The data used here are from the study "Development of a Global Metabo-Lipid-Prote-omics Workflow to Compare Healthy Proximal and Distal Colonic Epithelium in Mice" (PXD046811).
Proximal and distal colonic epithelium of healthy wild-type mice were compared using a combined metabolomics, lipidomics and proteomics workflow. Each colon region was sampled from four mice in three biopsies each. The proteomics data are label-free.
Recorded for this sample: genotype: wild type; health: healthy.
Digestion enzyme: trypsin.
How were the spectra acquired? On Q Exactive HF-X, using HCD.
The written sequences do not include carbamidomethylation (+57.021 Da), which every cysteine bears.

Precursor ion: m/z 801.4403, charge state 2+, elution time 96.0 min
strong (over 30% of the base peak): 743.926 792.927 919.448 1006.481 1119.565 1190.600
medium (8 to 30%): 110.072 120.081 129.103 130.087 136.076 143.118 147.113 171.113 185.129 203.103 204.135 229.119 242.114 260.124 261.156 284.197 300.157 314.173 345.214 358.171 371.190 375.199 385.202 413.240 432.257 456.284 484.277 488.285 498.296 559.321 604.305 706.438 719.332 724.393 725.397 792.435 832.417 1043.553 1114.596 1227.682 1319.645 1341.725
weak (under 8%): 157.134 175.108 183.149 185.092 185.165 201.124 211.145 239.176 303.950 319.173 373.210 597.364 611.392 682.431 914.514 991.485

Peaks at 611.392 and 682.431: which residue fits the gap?
Gap of 71.039 observed, consistent with residue mass 71.037 for alanine (A).

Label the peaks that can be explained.
129.10: y1-18 | 130.09: y1-17 | 147.11: y1 | 204.14: y2 | 261.16: y3 | 314.17: int(EAL) | 358.17: y4-17 | 375.20: y4 | 488.29: y5 | 559.32: y6 | 611.39: b5 | 682.43: b6 | 743.93: y14^2 | 792.44: parent-18^2 | 792.93: parent-17^2 | 914.51: b8 | 991.49: y10 | 1043.55: b9 | 1114.60: b10 | 1227.68: b11 | 1341.73: b12

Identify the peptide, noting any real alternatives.
DRLLLATMEALNGGK (firm, 98%)
Likely co-fragmented peptide: LAVEALSSLDGDLSGR (2+, m/z 801.92): 185.13: b2 | 284.20: b3 | 319.17: y3 | 413.24: b4 | 432.26: y4 | 484.28: b5 | 597.36: b6 | 604.31: y6 | 719.33: y7 | 832.42: y8 | 919.45: y9 | 1006.48: y10 | 1119.57: y11 | 1190.60: y12 | 1319.65: y13